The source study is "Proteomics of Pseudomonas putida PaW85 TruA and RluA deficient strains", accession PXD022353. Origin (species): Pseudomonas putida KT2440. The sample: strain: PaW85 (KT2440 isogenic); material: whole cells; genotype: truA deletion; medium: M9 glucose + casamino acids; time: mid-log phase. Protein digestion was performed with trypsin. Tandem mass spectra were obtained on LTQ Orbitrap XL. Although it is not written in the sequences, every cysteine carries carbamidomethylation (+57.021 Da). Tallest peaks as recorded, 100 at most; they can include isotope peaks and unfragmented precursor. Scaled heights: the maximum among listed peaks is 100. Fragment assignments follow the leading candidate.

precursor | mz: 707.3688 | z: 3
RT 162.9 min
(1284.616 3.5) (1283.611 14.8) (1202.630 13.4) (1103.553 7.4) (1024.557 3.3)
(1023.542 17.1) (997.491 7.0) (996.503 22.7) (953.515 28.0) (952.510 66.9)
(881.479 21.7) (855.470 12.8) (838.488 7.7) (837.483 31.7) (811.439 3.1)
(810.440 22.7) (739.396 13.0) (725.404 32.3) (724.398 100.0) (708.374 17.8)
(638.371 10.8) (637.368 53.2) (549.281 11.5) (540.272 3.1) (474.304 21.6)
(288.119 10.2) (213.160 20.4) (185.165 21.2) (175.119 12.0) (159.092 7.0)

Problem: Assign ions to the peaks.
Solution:
m/z 175.119: y1
m/z 185.165: int(LV-CO)
m/z 213.160: int(LV)
m/z 288.119: int(ADT)
m/z 474.304: y4
m/z 540.272: b11-H2O^2
m/z 549.281: b11^2
m/z 637.368: y5
m/z 638.371: y5 isotope
m/z 724.398: y6
m/z 725.404: y6 isotope
m/z 739.396: b7
m/z 810.440: b8
m/z 811.439: b8 isotope
m/z 837.483: y7
m/z 838.488: y7 isotope
m/z 881.479: b9
m/z 952.510: y8
m/z 953.515: y8 isotope
m/z 996.503: b10
m/z 1023.542: y9
m/z 1283.611: b13
m/z 1284.616: b13 isotope

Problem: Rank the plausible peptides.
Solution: KPAIDVDAADTADLSYSLVR (0.99)